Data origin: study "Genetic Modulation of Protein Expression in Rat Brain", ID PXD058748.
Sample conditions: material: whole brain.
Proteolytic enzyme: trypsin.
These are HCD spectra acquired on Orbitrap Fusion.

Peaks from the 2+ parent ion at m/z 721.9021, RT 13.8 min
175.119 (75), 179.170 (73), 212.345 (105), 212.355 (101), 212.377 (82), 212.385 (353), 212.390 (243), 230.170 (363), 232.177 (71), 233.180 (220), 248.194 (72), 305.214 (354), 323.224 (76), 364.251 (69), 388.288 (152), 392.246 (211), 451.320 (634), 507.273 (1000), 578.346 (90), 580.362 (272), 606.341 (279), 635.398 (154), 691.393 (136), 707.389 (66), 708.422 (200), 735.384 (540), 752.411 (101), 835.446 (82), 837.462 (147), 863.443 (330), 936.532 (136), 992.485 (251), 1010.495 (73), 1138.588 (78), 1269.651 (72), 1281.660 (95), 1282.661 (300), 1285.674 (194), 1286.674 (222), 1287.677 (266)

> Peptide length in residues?
It has 7 residues.

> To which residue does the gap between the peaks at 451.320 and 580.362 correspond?
The distance between the peaks is 129.042, which fits the residue mass of glutamate (E), 129.043.

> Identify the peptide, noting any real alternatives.
[+304.2071]-SDVEQEK[+304.2071]
Conf.: 0.99
Competing matches: n/a

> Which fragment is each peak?
tag ion 305.214, a1 364.251, b1 392.246, y1 451.320, b2 507.273, a3 578.346, y2 580.362, b3 606.341, y3-NH3 691.393, a4 707.389, y3 708.422, b4 735.384, a5 835.446, y4 837.462, b5 863.443, y5 936.532, b6 992.485

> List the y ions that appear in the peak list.
y1, y2, y3, y4 and y5.

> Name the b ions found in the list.
b1, b2, b3, b4, b5 and b6.